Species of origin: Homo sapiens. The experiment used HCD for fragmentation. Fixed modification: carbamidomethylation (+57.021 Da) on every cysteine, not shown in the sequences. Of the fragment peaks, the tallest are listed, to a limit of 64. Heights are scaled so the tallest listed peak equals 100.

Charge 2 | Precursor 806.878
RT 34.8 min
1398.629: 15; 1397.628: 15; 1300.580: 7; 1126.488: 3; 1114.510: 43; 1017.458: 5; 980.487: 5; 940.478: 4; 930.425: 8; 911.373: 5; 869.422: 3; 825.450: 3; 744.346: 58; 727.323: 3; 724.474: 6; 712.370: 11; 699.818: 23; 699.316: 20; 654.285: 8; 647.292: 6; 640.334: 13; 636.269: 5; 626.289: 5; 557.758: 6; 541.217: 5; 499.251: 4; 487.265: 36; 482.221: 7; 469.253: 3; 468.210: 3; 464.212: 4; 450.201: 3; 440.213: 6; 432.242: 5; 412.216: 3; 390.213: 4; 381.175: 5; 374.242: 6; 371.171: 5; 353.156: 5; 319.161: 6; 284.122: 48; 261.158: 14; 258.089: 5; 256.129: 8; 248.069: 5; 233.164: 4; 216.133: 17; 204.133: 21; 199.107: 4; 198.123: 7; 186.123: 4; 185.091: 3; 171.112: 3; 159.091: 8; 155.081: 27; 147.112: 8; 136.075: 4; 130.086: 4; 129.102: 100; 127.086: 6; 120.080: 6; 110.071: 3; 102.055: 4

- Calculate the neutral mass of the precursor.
  Applying (m/z − 1.00728) × 2 yields 1611.741 Da.

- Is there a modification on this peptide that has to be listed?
  No, nothing to report.

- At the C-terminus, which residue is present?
  K = lysine.

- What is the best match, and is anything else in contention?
  SKPGEPSWPCPWGK (99%)

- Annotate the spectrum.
  102.055 = imm E, 127.086 = internal-PG-CO, 129.102 = y1-H2O, 130.086 = y1-NH3, 147.112 = y1, 155.081 = internal-PG, 159.091 = imm W, 185.091 = internal-PS, 186.123 = y2-H2O, 198.123 = b2-H2O, 199.107 = b2-NH3, 204.133 = y2, 216.133 = b2, 258.089 = internal-PC, 284.122 = internal-PGE, 371.171 = internal-PSW, 381.175 = internal-PGEP, 390.213 = y3, 412.216 = internal-KPGE, 468.210 = internal-PGEPS, 469.253 = y4-H2O, 482.221 = b5-NH3, 487.265 = y4, 499.251 = b5, 541.217 = internal-WPCP, 557.758 = y9^2, 647.292 = y5, 654.285 = internal-PGEPSW, 699.316 = y12^2, 699.818 = y12^2 iso1, 727.323 = y6-NH3, 744.346 = y6, 930.425 = y7, 1017.458 = y8, 1114.510 = y9, 1126.488 = b10, 1300.580 = y11, 1397.628 = y12, 1398.629 = y12 iso1

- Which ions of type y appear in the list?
  y1, y2, y3, y4, y5, y6, y7, y8, y9, y11 and y12.

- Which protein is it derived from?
  Cysteine--tRNA ligase, cytoplasmic (CARS1, P49589), residues 326 to 339.

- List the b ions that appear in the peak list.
  b2, b5 and b10.

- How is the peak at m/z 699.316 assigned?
  It is y12^2 at m/z 699.316: the last 12 residues (PGEPSWPCPWGK), charge 2+.